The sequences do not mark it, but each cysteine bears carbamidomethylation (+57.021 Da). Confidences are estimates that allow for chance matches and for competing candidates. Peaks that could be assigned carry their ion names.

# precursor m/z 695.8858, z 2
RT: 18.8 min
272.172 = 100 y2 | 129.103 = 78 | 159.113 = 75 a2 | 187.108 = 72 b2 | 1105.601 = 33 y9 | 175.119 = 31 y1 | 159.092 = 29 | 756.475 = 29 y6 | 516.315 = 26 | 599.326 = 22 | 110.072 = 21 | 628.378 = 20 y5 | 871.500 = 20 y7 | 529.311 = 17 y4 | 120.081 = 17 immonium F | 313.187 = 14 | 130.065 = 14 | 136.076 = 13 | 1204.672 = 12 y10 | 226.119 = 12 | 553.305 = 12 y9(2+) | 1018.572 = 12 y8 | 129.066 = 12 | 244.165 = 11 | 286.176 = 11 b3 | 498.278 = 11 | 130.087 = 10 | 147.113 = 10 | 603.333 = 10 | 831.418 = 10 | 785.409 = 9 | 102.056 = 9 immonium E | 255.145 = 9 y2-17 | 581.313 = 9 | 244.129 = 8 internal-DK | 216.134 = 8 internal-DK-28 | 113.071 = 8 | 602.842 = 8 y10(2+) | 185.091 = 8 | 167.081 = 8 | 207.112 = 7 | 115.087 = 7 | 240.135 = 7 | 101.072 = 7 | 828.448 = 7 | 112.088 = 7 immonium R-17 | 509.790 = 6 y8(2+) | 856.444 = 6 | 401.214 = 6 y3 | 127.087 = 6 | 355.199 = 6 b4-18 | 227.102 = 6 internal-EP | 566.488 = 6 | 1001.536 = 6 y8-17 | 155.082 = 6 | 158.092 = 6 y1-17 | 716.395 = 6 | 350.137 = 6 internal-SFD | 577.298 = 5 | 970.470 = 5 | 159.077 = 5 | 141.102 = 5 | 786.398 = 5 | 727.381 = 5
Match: SVVSFDKVKEPR
Probability correct: 99%
Alternative assignments: none
PTMs: none | Calculated monoisotopic mass: 1389.7616 Da | Cleavages seen: 10 of 11 | Protein's organism: Homo sapiens | Precursor neutral mass: 1389.757 Da | Order taken from the database: S1-V2

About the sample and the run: Biological source: Homo sapiens. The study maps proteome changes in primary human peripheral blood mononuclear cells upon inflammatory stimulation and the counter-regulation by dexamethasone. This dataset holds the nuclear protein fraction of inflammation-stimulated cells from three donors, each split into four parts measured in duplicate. Sample conditions: material: peripheral blood mononuclear cells; treatment: inflammatory stimulation; extract: nuclear proteins; method: Q Exactive LC-MS/MS. The peptides result from digestion with trypsin. Fragmentation = HCD.